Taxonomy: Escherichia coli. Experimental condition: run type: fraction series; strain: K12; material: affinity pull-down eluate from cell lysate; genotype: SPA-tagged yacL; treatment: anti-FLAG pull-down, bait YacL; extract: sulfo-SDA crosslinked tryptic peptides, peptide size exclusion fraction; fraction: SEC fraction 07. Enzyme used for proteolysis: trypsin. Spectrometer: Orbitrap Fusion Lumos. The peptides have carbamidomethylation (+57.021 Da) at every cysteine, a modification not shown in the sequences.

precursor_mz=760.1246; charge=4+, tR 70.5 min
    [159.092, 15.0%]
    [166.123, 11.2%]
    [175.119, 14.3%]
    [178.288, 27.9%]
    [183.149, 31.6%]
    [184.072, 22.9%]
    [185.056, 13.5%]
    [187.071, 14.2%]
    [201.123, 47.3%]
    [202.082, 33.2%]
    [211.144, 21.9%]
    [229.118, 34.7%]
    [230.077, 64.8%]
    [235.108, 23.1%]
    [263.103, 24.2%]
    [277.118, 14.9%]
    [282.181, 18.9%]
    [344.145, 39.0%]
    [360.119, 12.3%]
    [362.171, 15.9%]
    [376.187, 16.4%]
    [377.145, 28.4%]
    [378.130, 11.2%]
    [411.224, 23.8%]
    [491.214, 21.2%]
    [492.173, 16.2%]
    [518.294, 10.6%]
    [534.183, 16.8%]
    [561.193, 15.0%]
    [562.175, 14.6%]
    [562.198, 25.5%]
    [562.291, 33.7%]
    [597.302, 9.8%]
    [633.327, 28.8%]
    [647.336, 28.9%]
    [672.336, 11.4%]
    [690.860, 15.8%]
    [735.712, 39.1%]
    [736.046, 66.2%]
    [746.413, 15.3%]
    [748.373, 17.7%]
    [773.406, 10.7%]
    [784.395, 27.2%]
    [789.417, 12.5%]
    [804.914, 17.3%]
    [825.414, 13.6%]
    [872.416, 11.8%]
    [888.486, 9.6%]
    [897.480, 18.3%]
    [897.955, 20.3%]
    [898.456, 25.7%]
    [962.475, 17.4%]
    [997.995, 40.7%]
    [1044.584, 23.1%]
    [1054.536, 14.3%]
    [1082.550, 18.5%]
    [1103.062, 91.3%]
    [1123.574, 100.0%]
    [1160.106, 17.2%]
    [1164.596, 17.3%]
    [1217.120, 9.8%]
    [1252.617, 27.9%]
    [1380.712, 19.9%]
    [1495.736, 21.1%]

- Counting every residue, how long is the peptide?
  Number of residues: 25.

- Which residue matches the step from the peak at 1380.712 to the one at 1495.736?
  The separation is 115.024, consistent with aspartate (D) at residue mass 115.027.

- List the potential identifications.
  NDFDLDLPIAEWLDKEPELHEETLR
Conf.: secure
Runners-up: none close

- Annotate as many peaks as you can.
  y_9 1123.574
y_18^2+ 1103.062
y_18^3+ isotope 736.046
b_2 230.077
internal DL-CO 201.123
y_16^2+ 997.995
y_18^3+ 735.712
internal DLD 344.145
internal DL 229.118
y_9^2+ 562.291
a_2 202.082
internal LP-CO 183.149
y_5 647.336
b_3 377.145
y_10 1252.617
y_6 784.395
y_14^2+ isotope 898.456
internal DF 263.103
internal PIAE 411.224
internal DF-CO 235.108
internal LP 211.144
internal DFDL 491.214
y_12 1495.736
y_14^2+ 897.955
y_11 1380.712
internal PIA 282.181
y_7 897.480
y_12^2+ 748.373
y_15^2+ 962.475
y_13^2+ 804.914
internal FDL 376.187
b_4 492.173
y_11^2+ 690.860
imm. W 159.092
y_1 175.119
y_17^2+ 1054.536
b_3-NH3 360.119
internal DFD 378.130
y_19^3+ 773.406
y_4 518.294
internal PIAEW 597.302
y_20^2+ 1217.120